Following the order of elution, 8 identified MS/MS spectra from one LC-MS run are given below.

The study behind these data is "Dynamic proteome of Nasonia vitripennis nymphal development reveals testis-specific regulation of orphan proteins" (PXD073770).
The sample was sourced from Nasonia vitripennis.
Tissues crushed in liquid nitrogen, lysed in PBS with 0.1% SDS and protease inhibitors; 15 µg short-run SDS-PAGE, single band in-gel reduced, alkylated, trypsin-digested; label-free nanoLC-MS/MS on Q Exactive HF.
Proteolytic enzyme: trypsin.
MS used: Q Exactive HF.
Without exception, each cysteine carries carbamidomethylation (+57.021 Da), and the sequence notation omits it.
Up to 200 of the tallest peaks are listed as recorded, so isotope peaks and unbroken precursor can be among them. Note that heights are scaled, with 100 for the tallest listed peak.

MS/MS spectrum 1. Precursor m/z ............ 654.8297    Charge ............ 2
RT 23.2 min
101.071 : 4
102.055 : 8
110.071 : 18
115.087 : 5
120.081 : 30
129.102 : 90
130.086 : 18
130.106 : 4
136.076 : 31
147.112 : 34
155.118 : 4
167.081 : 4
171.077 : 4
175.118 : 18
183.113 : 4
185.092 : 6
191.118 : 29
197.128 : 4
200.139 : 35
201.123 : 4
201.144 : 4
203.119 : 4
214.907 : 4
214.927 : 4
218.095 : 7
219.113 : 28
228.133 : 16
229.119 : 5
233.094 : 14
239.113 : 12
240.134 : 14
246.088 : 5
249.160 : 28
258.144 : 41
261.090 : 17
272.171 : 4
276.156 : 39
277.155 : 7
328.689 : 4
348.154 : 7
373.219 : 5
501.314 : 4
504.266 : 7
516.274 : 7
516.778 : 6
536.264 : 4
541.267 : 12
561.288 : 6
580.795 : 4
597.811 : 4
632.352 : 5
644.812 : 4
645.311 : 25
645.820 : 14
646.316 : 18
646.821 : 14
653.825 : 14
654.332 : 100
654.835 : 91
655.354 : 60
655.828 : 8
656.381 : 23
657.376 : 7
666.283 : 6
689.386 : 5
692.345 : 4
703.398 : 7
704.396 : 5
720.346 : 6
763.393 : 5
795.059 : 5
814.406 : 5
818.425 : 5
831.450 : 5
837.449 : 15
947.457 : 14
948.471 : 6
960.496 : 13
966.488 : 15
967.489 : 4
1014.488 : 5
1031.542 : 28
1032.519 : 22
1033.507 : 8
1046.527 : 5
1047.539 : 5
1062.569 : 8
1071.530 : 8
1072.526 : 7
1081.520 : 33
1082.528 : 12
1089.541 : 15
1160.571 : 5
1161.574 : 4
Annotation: [(147.112, "y(1)"), (276.156, "y(2)"), (504.266, "y(4)"), (632.352, "y(5)"), (703.398, "y(6)"), (831.450, "y(7)"), (960.496, "y(8)"), (1089.541, "y(9)"), (1160.571, "y(10)"), (580.795, "y(10)^2"), (219.113, "b(2)"), (348.154, "b(3)"), (129.102, "y(1)-H2O"), (130.086, "y(1)-NH3"), (258.144, "y(2)-H2O"), (1071.530, "y(9)-H2O"), (536.264, "y(9)-H2O^2"), (1014.488, "b(9)-H2O"), (191.118, "a(2)"), (645.311, "prec-H2O^2"), (101.071, "imm Q"), (102.055, "imm E"), (120.081, "imm F"), (130.106, "y(1)-H2O 13C"), (704.396, "y(6) 13C"), (1072.526, "y(9)-H2O 13C"), (1161.574, "y(10) 13C")]
Peptide call: FAEEQAKLDEK via the M+1 peak
Estimated probability: 0.99

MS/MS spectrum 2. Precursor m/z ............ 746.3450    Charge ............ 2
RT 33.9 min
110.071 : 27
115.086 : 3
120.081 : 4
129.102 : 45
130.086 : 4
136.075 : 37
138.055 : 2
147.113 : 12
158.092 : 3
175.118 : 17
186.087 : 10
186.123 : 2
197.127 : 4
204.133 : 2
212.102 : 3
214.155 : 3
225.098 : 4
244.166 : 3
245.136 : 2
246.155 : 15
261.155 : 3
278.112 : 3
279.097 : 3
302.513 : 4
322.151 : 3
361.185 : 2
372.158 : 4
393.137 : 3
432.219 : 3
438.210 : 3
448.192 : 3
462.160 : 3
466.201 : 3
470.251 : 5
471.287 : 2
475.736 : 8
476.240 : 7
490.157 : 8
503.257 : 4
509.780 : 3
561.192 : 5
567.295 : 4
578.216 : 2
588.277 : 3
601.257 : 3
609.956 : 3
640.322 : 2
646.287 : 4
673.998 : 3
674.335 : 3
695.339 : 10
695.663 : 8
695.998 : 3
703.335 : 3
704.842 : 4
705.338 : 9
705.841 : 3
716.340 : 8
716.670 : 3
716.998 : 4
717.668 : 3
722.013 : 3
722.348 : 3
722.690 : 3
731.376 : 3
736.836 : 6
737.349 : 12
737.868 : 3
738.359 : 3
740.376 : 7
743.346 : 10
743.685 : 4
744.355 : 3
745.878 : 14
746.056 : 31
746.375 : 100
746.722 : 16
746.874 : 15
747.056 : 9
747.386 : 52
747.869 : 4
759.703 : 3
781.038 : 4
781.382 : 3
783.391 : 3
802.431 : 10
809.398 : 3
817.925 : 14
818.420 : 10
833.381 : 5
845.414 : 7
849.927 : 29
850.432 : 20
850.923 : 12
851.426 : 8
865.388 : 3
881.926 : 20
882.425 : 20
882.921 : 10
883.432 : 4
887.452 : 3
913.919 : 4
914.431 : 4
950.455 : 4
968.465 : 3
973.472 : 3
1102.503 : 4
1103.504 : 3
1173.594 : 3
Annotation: [(175.118, "y(1)"), (246.155, "y(2)"), (361.185, "y(3)"), (432.219, "y(4)"), (503.257, "y(5)"), (845.414, "y(8)"), (973.472, "y(9)"), (1102.503, "y(10)"), (646.287, "b(5)"), (158.092, "y(1)-NH3"), (372.158, "b(3)-NH3"), (214.155, "a(2)"), (736.836, "prec-H2O^2"), (1103.504, "y(10) 13C")]
Peptide call: QLM[Oxidation]EQDNLAADAR via the M+1 peak
Estimated probability: 0.90
Could also be: Q[Deamidated]LM[Oxidation]EQDNLAADAR (0.05)

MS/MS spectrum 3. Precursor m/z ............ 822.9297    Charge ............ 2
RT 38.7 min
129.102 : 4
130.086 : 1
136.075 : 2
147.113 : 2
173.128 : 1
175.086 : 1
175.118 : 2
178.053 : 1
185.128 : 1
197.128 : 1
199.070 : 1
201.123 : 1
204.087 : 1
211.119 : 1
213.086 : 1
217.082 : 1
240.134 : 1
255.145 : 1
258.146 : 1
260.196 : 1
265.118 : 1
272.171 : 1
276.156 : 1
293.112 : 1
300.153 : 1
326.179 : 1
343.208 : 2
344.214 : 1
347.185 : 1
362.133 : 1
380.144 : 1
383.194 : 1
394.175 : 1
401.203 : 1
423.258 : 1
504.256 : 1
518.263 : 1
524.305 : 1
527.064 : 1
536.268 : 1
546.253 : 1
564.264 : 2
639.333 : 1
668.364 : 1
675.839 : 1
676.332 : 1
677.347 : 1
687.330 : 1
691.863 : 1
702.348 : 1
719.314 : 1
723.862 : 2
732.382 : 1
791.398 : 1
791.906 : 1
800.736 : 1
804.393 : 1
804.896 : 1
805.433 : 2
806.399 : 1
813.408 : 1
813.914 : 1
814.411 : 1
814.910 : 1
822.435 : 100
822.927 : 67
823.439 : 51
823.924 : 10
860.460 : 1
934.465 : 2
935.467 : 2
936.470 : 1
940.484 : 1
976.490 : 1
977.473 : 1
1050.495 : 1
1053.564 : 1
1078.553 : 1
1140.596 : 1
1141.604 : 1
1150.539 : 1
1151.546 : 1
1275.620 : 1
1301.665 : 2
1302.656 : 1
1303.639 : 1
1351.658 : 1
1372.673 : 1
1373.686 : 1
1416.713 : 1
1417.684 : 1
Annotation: [(175.118, "y(1)"), (272.171, "y(2)"), (343.208, "y(3)"), (668.364, "y(6)"), (940.484, "y(9)"), (1053.564, "y(10)"), (1140.596, "y(11)"), (1416.713, "y(13)"), (504.256, "b(4)"), (976.490, "b(9)"), (1301.665, "b(12)"), (1372.673, "b(13)"), (255.145, "y(2)-NH3"), (326.179, "y(3)-NH3"), (211.119, "b(2)-NH3"), (813.408, "prec-H2O^2"), (813.914, "prec-NH3^2"), (240.134, "internal-SLG-H2O"), (258.146, "internal-SLG"), (300.153, "internal-VEA"), (344.214, "y(3) 13C"), (814.411, "prec-NH3^2 13C"), (814.910, "prec-NH3^2 13C2"), (1141.604, "y(11) 13C"), (1302.656, "b(12) 13C"), (1373.686, "b(13) 13C")]
Peptide call: ARFESLGSQPVEAPR via the M+1 peak
Estimated probability: 0.99

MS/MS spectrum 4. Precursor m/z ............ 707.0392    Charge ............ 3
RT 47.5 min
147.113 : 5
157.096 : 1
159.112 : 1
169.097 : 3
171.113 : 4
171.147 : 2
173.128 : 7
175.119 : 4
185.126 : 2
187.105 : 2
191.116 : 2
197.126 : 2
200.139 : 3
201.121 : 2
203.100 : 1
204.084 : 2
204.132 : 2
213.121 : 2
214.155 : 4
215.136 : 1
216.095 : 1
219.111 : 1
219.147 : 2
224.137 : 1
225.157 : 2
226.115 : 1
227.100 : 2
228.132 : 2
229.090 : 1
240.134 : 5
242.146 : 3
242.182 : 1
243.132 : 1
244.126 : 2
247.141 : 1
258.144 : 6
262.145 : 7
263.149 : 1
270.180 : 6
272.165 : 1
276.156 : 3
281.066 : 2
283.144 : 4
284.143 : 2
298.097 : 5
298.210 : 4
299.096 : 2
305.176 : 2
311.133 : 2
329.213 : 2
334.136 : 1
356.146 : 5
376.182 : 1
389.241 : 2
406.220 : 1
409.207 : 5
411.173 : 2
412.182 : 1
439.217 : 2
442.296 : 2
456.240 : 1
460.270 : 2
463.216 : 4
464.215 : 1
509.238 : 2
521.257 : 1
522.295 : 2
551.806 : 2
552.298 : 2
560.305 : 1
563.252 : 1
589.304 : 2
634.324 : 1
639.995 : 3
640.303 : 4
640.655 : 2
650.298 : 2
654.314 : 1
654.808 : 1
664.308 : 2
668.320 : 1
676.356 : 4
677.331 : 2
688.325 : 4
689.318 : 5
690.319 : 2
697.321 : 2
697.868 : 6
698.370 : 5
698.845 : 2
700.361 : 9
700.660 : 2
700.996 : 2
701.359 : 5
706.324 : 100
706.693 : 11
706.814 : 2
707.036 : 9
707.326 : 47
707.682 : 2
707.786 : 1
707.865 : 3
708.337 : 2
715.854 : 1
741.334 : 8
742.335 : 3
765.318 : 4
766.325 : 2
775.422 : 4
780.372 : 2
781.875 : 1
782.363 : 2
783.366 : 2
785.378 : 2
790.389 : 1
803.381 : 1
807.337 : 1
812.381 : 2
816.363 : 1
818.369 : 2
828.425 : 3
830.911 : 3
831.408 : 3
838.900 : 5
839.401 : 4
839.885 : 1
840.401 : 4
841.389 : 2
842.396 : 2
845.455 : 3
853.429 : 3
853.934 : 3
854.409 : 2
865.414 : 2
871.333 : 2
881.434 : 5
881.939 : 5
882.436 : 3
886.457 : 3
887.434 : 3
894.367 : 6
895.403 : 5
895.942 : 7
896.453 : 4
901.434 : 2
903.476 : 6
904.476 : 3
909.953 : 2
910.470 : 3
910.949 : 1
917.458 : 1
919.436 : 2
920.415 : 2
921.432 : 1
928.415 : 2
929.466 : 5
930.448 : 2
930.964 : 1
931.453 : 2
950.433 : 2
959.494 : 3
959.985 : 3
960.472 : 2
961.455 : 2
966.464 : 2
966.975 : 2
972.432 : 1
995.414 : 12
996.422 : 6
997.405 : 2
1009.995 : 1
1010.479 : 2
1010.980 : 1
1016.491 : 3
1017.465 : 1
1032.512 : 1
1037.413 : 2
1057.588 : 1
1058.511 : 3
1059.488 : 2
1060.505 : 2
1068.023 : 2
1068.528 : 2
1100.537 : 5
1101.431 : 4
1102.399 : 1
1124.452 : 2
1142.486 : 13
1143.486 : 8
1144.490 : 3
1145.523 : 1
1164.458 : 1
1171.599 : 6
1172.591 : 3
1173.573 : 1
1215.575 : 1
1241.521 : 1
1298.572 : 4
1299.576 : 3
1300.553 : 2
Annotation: [(147.113, "y(1)"), (276.156, "y(2)"), (389.241, "y(3)"), (460.270, "y(4)"), (676.356, "y(6)"), (775.422, "y(7)"), (903.476, "y(8)"), (551.806, "y(10)^2"), (781.875, "y(14)^2"), (838.900, "y(15)^2"), (959.494, "y(17)^2"), (639.995, "y(17)^3"), (201.121, "b(2)"), (329.213, "b(3)"), (442.296, "b(4)"), (1016.491, "b(9)"), (258.144, "y(2)-H2O"), (886.457, "y(8)-NH3"), (173.128, "a(2)"), (839.401, "y(15)^2 13C"), (904.476, "y(8) 13C")]
Peptide call: SLKLNTEDDAKQVSEAIEK via the M+1 peak
Estimated probability: 0.99

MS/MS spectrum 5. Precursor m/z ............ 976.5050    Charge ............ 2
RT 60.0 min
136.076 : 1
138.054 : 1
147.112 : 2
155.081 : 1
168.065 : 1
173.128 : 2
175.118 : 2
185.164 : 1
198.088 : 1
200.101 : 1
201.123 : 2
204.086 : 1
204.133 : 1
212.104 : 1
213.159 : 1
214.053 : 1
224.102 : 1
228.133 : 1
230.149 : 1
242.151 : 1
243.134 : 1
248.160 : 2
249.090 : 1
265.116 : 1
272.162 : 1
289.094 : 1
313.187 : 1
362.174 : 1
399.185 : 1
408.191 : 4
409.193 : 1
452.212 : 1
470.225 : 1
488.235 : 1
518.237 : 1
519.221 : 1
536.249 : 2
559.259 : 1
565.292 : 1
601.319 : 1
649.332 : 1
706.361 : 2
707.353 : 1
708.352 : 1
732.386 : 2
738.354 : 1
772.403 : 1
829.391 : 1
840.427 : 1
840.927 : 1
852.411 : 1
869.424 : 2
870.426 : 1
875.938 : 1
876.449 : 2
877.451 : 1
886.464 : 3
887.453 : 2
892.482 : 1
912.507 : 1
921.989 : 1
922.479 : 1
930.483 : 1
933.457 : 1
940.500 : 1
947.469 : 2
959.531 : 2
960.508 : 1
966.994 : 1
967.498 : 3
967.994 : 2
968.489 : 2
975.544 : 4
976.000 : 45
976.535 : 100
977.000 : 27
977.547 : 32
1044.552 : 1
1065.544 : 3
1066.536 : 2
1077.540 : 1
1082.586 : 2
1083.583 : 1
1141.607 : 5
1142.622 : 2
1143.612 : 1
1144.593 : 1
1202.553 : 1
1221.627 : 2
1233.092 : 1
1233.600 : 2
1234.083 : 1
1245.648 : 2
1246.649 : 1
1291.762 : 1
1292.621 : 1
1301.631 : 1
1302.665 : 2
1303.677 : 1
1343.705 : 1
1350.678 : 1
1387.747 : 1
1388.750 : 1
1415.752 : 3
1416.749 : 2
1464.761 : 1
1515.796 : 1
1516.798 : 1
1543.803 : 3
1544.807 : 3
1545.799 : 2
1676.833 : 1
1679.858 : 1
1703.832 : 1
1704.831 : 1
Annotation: [(147.112, "y(1)"), (248.160, "y(2)"), (408.191, "y(3)"), (536.249, "y(4)"), (649.332, "y(5)"), (706.361, "y(6)"), (869.424, "y(7)"), (1065.544, "y(9)"), (1221.627, "y(10)"), (1350.678, "y(11)"), (732.386, "y(12)^2"), (1679.858, "y(14)"), (840.427, "y(14)^2"), (875.938, "y(15)^2"), (201.123, "b(2)"), (272.162, "b(3)"), (488.235, "b(5)"), (601.319, "b(6)"), (886.464, "b(8)"), (1082.586, "b(10)"), (1245.648, "b(11)"), (1302.665, "b(12)"), (1415.752, "b(13)"), (1543.803, "b(14)"), (772.403, "b(14)^2"), (1703.832, "b(15)"), (852.411, "b(15)^2"), (230.149, "y(2)-H2O"), (518.237, "y(4)-H2O"), (519.221, "y(4)-NH3"), (470.225, "b(5)-H2O"), (173.128, "a(2)"), (966.994, "prec-H2O^2"), (967.498, "prec-NH3^2"), (976.000, "prec^2"), (242.151, "internal-LQ"), (243.134, "internal-EI"), (289.094, "internal-QC"), (136.076, "imm Y"), (409.193, "y(3) 13C"), (840.927, "y(14)^2 13C"), (870.426, "y(7) 13C"), (967.994, "prec-NH3^2 13C"), (968.489, "prec-NH3^2 13C2"), (1083.583, "b(10) 13C"), (1246.649, "b(11) 13C"), (1303.677, "b(12) 13C"), (1416.749, "b(13) 13C"), (1544.807, "b(14) 13C"), (1545.799, "b(14) 13C2"), (1704.831, "b(15) 13C")]
Peptide call: SLASEIERPVYGLQCTK via the M+1 peak
Estimated probability: 0.99

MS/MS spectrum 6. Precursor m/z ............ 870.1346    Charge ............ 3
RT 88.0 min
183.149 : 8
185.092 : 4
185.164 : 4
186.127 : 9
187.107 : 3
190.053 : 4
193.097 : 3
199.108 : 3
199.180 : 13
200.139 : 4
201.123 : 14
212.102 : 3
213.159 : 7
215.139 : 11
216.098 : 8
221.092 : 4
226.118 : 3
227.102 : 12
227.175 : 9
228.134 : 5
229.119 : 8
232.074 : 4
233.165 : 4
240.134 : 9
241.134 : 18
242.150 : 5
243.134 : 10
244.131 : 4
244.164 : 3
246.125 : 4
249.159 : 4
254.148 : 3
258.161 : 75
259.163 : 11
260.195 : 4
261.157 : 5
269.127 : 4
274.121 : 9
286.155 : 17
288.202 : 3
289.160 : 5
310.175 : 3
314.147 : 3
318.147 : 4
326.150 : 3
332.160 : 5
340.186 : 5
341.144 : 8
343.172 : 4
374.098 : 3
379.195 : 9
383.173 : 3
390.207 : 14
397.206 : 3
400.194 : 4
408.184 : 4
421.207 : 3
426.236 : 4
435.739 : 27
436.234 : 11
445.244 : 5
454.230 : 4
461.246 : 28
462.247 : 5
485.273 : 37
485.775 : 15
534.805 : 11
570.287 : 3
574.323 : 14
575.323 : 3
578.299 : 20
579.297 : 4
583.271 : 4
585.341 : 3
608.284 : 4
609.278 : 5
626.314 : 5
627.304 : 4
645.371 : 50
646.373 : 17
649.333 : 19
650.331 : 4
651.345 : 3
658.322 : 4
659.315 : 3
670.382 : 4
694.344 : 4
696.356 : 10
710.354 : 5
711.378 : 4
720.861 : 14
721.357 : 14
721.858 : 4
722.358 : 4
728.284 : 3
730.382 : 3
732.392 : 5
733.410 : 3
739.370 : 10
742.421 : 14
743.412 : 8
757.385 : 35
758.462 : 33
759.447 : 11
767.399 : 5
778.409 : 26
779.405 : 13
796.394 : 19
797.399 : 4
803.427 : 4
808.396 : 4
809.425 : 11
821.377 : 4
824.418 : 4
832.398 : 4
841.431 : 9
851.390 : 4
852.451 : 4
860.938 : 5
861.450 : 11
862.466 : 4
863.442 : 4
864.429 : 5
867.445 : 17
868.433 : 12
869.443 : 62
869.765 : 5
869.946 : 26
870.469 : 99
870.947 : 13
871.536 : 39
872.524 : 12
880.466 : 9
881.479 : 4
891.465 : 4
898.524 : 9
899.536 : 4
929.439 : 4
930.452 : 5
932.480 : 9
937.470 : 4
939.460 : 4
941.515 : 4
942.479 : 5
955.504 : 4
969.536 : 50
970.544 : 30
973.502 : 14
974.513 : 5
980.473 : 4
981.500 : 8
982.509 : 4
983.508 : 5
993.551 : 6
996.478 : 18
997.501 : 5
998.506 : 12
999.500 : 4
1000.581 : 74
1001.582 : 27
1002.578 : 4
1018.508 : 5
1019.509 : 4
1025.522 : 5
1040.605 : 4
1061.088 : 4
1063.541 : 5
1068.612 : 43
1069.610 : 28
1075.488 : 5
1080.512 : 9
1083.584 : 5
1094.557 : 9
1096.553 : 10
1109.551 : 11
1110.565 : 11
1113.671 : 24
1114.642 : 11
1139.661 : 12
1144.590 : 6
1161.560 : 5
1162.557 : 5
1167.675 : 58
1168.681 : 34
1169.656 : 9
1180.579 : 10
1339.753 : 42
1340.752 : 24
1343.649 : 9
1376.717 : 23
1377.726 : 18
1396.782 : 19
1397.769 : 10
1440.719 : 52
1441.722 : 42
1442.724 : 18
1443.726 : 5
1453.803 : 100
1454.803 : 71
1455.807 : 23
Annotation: [(261.157, "y(2)"), (408.184, "y(3)"), (578.299, "y(5)"), (649.333, "y(6)"), (796.394, "y(7)"), (867.445, "y(8)"), (996.478, "y(9)"), (1109.551, "y(10)"), (1343.649, "y(12)"), (1440.719, "y(13)"), (720.861, "y(13)^2"), (658.322, "b(6)"), (757.385, "b(7)"), (379.195, "b(7)^2"), (435.739, "b(8)^2"), (969.536, "b(9)"), (485.273, "b(9)^2"), (1068.612, "b(10)"), (534.805, "b(10)^2"), (1167.675, "b(11)"), (244.131, "y(2)-NH3"), (932.480, "y(9)-CH4SO"), (1376.717, "y(13)-CH4SO"), (860.938, "y(16)-NH3^2"), (739.370, "b(7)-H2O"), (852.451, "b(8)-H2O"), (862.466, "b(16)-NH3^2"), (1040.605, "a(10)"), (242.150, "internal-AGL"), (314.147, "internal-PSF-H2O"), (318.147, "internal-GLM[Oxidation]"), (332.160, "internal-PSF"), (445.244, "internal-PSFL"), (485.775, "b(9)^2 13C"), (579.297, "y(5) 13C"), (650.331, "y(6) 13C"), (721.357, "y(13)^2 13C"), (721.858, "y(13)^2 13C2"), (722.358, "y(13)^2 13C3"), (797.399, "y(7) 13C"), (970.544, "b(9) 13C"), (1069.610, "b(10) 13C"), (1168.681, "b(11) 13C"), (1377.726, "y(13)-CH4SO 13C"), (1441.722, "y(13) 13C"), (1442.724, "y(13) 13C2"), (1443.726, "y(13) 13C3")]
Peptide call: VRGSEEVIVVVPSFLEAFAGLM[Oxidation]NK via the M+1 peak
Estimated probability: 0.99

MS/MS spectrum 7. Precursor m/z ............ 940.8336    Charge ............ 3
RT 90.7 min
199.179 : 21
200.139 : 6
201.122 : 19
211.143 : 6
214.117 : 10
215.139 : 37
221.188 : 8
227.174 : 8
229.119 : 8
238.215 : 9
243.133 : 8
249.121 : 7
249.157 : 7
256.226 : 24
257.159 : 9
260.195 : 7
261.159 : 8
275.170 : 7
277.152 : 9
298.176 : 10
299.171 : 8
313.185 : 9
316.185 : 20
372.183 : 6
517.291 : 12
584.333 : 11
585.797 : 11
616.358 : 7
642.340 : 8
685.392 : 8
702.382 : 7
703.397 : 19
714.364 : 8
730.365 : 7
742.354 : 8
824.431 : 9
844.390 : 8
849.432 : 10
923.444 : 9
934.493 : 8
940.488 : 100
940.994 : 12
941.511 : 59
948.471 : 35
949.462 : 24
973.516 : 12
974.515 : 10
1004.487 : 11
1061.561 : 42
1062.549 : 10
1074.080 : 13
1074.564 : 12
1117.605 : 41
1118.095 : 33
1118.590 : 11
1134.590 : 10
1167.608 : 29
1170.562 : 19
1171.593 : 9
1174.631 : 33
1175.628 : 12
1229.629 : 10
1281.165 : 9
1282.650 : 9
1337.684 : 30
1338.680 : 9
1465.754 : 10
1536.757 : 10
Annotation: [(275.170, "y(2)"), (517.291, "y(4)"), (616.358, "y(5)"), (703.397, "y(6)"), (948.471, "y(8)"), (1061.561, "y(9)"), (1174.631, "y(10)"), (1465.754, "y(12)"), (215.139, "b(2)"), (316.185, "b(3)"), (257.159, "y(2)-H2O"), (685.392, "y(6)-H2O"), (298.176, "b(3)-H2O"), (1337.684, "b(14)-NH3"), (934.493, "prec-H2O^3"), (940.488, "prec^3"), (313.185, "internal-LAQ"), (1175.628, "y(10) 13C"), (1338.680, "b(14)-NH3 13C")]
Peptide call: TITITGNPDSVALAQYLINMSVELQK via the M+1 peak
Estimated probability: 0.90

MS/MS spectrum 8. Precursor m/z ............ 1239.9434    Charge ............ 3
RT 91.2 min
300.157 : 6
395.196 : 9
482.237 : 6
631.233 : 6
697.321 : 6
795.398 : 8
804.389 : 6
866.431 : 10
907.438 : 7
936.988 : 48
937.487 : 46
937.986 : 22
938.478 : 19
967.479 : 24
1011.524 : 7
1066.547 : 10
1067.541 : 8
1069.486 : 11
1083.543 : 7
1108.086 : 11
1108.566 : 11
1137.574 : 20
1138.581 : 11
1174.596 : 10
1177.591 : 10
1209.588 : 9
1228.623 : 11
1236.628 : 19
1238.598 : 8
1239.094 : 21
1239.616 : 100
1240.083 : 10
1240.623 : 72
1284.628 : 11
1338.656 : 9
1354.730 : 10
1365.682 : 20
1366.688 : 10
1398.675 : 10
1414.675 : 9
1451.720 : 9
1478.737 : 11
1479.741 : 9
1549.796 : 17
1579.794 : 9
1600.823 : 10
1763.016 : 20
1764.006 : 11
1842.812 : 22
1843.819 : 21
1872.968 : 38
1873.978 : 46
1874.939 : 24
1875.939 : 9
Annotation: [(395.196, "y(3)"), (795.398, "y(7)"), (866.431, "y(8)"), (967.479, "y(9)"), (1066.547, "y(10)"), (1137.574, "y(11)"), (1236.628, "y(12)"), (1365.682, "y(13)"), (1549.796, "y(15)"), (1872.968, "y(18)"), (936.988, "y(18)^2"), (482.237, "b(5)"), (1069.486, "b(10)"), (1842.812, "b(17)"), (1451.720, "b(28)-H2O^2"), (937.487, "y(18)^2 13C"), (937.986, "y(18)^2 13C2"), (1138.581, "y(11) 13C"), (1366.688, "y(13) 13C"), (1843.819, "b(17) 13C"), (1873.978, "y(18) 13C")]
Peptide call: LSSGHDMPMIGLGTWQMPPEAIEVAVTAALESGYR via the M+3 peak
Estimated probability: 0.90